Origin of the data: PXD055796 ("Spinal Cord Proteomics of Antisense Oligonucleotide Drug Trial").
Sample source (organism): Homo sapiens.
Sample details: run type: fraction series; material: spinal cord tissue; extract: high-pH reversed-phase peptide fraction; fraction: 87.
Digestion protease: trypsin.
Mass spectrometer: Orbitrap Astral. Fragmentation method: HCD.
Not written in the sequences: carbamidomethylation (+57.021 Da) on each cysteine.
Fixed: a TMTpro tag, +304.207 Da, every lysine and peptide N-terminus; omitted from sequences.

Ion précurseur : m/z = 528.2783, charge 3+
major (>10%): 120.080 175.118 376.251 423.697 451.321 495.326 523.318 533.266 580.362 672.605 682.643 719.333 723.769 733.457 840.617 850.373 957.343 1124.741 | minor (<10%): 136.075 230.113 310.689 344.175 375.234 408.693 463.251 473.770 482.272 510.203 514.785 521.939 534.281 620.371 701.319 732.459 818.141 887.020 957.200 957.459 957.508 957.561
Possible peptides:
#1 AFPLMGETQER	99%
Modifications: only the fixed ones
Formula: C63[13C]7H112N16[15N]2O21S
Calculated mass: 1581.8146 Da
Explained intensity: 53%
Bonds covered: 7 of 10
From protein: PH and SEC7 domain-containing protein 2 (PSD2, Q9BQI7)
Protein's organism: Homo sapiens
Neutral mass: 1581.813 Da
Order not shown by the fragments: G6-E7, T8-E10
Peak labels: 523.32 b2, 850.37 y7, 719.33 y6, 376.25 b1, 175.12 y1, 533.27 y4, 495.33 a2, 733.46 b4, 120.08 imm(F), 230.11 int. TQ, 701.32 y6-H2O, 620.37 b3